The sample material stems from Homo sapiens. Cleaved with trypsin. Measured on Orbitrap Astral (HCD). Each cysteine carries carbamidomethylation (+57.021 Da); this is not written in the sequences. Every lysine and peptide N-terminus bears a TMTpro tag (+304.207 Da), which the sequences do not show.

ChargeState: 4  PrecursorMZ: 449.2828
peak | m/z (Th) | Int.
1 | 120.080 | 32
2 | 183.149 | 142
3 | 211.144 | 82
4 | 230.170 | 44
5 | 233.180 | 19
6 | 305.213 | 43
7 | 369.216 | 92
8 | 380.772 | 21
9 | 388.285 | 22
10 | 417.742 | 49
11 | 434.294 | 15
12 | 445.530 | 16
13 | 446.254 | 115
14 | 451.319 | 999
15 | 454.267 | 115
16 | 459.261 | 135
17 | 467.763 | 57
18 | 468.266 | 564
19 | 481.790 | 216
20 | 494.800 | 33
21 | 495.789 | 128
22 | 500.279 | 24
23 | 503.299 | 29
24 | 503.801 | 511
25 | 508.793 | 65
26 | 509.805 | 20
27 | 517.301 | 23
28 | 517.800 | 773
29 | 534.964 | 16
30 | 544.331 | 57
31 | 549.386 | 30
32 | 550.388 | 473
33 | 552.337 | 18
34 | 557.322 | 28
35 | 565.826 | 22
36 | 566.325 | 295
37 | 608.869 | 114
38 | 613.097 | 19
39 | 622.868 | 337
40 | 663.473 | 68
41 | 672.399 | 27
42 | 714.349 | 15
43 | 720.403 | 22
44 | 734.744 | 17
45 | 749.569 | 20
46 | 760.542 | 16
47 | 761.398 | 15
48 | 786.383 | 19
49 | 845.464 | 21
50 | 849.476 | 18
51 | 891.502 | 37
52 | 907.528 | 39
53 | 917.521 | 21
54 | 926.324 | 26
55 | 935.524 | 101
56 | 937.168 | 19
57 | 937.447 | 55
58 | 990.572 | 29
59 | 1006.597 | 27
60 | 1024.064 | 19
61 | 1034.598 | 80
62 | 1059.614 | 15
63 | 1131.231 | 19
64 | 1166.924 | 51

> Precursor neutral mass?
1793.102 Da, calculated as (m/z − 1.00728) × 4.

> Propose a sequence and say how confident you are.
#1 REFPTVPLVK | almost certain, 99%

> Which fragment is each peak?
120.080 -> Imm-F, 183.149 -> internal-PL-CO, 211.144 -> internal-PL, 305.213 -> whole tag, 369.216 -> b3²⁺, 417.742 -> b4²⁺, 434.294 -> y1-NH3, 451.319 -> y1, 459.261 -> b5-H2O²⁺, 468.266 -> b5²⁺, 508.793 -> b6-H2O²⁺, 517.800 -> b6²⁺, 550.388 -> y2, 557.322 -> b7-H2O²⁺, 566.325 -> b7²⁺, 622.868 -> b8²⁺, 663.473 -> y3, 672.399 -> b9²⁺, 720.403 -> b3-NH3, 907.528 -> a5, 917.521 -> b5-H2O, 935.524 -> b5, 1006.597 -> a6, 1034.598 -> b6

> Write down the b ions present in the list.
b3, b4, b5, b6, b7, b8 and b9.